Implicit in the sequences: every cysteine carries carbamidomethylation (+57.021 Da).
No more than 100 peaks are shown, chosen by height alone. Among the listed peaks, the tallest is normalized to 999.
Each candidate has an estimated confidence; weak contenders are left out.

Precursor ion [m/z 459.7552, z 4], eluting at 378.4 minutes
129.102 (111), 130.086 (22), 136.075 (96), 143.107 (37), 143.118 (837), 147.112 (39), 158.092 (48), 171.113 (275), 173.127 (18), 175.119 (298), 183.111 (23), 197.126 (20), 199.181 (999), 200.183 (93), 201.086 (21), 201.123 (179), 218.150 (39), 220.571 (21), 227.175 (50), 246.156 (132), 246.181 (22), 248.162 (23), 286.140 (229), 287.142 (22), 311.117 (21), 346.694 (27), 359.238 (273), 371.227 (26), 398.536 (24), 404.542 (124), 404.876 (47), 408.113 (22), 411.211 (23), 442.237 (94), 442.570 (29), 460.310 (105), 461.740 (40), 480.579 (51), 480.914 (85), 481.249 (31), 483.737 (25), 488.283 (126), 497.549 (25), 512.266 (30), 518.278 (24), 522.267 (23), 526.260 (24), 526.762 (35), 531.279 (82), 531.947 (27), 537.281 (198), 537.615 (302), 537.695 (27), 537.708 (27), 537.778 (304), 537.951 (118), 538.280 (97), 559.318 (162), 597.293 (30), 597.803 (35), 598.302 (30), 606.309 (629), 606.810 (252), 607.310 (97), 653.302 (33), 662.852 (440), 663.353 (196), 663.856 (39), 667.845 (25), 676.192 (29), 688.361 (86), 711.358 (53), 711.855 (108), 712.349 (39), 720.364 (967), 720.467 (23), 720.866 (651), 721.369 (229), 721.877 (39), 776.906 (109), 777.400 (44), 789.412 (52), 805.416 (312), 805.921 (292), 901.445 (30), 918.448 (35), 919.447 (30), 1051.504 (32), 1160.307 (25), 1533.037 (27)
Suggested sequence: LIGLDIHRETEAEIAR
Reliability: 99%
Alternatives: none close
Modifications: none | Formula: C79H134N24O26 | Mass error: +0.9 ppm | Cleavages seen: 14 of 15 | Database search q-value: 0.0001
Fragment matches: int(IG-CO) 143.118, y1-NH3 158.092, int(IG) 171.113, y1 175.119, a2 199.181, a2 iso1 200.183, int(EA) 201.086, b2 227.175, y2 246.156, int(GLD) 286.140, int(GLD) iso1 287.142, y3 359.238, y10^3 404.542, y10^3 iso1 404.876, y11^3 442.237, y11^3 iso1 442.570, y12^3 480.579, y12^3 iso1 480.914, y12^3 iso2 481.249, y4 488.283, y13^3 518.278, y14^3 537.281, y14^3 iso1 537.615, y9^2 537.778, y9^2 iso1 538.280, y5 559.318, y10^2 606.309, y10^2 iso1 606.810, y10^2 iso2 607.310, y11^2 662.852, y11^2 iso1 663.353, y11^2 iso2 663.856, y6 688.361, y12-H2O^2 711.358, y12-NH3^2 711.855, y12^2 720.364, y12^2 iso1 720.866, y12^2 iso2 721.369, y12^2 iso3 721.877, y13^2 776.906, y7 789.412, y14^2 805.416, y14^2 iso1 805.921, y8 918.448, y8 iso1 919.447

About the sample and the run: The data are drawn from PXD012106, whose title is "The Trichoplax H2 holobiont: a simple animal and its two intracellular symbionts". Species of origin: Trichoplax sp. H2. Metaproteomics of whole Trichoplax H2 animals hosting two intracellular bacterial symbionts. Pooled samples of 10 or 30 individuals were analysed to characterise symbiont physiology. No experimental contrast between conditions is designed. Conditions of this sample: material: whole animals. Digestion of the proteins employed trypsin. These are HCD spectra acquired on Q Exactive.